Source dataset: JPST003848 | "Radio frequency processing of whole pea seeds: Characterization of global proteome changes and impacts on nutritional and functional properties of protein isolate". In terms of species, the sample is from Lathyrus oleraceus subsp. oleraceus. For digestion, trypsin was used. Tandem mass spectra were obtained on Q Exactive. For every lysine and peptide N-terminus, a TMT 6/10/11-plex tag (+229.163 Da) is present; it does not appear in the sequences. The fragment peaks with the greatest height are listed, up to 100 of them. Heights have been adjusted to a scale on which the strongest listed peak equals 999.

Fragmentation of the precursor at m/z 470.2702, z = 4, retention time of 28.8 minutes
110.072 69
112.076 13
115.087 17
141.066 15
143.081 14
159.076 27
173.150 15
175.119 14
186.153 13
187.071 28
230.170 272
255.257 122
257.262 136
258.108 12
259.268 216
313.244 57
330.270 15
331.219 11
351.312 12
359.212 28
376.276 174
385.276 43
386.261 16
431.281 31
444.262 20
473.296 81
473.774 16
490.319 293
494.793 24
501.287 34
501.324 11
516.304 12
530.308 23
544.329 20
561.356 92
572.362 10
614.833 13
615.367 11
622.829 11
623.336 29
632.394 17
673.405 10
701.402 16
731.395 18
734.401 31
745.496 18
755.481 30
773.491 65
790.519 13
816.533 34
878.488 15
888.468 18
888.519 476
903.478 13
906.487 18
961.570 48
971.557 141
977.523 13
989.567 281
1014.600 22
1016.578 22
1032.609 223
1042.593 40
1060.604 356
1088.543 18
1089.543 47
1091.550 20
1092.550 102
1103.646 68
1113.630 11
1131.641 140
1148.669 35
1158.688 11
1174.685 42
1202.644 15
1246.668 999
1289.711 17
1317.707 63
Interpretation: EGKDTAADAANK (99%)
Elemental formula: C71[13C]12H139N18[15N]3O27 | Calculated mass: 1877.0463 Da | Precursor error: +2.9 ppm | Explained intensity: 73% | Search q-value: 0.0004 | From protein: Late embryogenesis abundant protein ECP63-like domain-containing protein (KIW84_062107, A0A9D5A5D8) | Location: 232-243 | Residues whose order the peaks leave open: G2-K3
Peak identities:
ion	m/z
AA-CO internal	115.087
AA internal	143.081
AD-CO internal	159.076
AD internal	187.071
whole tag	230.170
AAD internal	258.108
a_1	331.219
b_1	359.212
y_1	376.276
y_2-NH3	473.296
y_2	490.319
y_3-NH3	544.329
y_3	561.356
b_8-H2O++	614.833
y_4-NH3	615.367
y_4	632.394
a_3	745.496
b_3-H2O	755.481
b_3	773.491
b_4	888.519
a_5	961.570
b_5-H2O	971.557
b_5	989.567
a_6	1032.609
b_6-H2O	1042.593
b_6	1060.604
y_9-NH3	1088.543
a_7	1103.646
b_7-H2O	1113.630
b_7	1131.641
b_8	1246.668
a_9	1289.711
b_9	1317.707